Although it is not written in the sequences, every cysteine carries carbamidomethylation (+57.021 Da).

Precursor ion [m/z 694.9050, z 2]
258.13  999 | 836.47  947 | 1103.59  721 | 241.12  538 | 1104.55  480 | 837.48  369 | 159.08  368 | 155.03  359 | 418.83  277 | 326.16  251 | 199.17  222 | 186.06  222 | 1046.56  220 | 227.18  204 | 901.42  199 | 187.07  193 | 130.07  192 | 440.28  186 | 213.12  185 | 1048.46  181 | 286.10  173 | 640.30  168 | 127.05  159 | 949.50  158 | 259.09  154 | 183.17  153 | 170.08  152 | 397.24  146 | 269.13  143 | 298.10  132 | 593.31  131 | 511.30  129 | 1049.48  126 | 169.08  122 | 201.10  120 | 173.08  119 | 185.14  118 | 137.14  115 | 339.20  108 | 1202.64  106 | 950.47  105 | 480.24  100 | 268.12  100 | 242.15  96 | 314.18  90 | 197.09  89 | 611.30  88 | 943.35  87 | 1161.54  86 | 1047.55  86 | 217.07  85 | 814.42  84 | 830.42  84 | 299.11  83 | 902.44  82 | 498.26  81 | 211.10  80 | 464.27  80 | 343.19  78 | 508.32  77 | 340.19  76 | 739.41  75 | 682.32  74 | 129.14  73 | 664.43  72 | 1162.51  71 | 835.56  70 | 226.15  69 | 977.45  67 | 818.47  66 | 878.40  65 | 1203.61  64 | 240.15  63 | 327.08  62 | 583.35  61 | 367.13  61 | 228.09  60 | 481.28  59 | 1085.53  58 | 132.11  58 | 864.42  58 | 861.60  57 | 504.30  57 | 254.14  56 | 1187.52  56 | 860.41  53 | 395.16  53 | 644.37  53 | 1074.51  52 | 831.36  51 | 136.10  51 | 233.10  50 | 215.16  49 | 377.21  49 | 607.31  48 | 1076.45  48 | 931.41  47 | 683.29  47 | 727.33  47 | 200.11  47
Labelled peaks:
y1+ +K(+8)	155.03
y2+ +A	226.15
y3+ +L	339.20
y4+ +T	440.28
y5+ +A	511.30
y6+ +E	640.30
y7+ +V	739.41
y8+ +P	836.47
y8++	418.83
y10+ +PL	1046.56
y11+ +G	1103.59
y12+ +V	1202.64
b2+ +WV	286.10
b3+ +G	343.19
b8+	878.40
y1-H2O+	137.14
y8-H2O+	818.47
y11-H2O+	1085.53
b2-H2O+	268.12
b8-H2O+	860.41
b9-H2O+	931.41
a2+	258.13
y9+ or b9+	949.50
y8+ 13C	837.48
y10+ 13C	1047.55
y11+ 13C	1104.55
y12+ 13C	1203.61
Plausible peptides:
* WVGPLPVEATLAK(+8)	99%
Modified residues: a heavy SILAC label on K13 | Molecular formula: C60[13C]6H105N13[15N]2O17 | Share of listed intensity explained: 44% | Backbone bonds with an ion: 11 of 12 | Protein match: Peptidylprolyl isomerase domain and WD repeat-containing protein 1 (PPWD1, Q96BP3) | Precursor neutral mass: 1387.795 Da

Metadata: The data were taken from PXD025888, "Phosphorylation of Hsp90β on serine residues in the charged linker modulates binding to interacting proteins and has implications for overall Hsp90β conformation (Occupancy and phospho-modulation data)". Sample: Homo sapiens. Instrument: Orbitrap Fusion. Fragment tolerance: 0.5 m/z.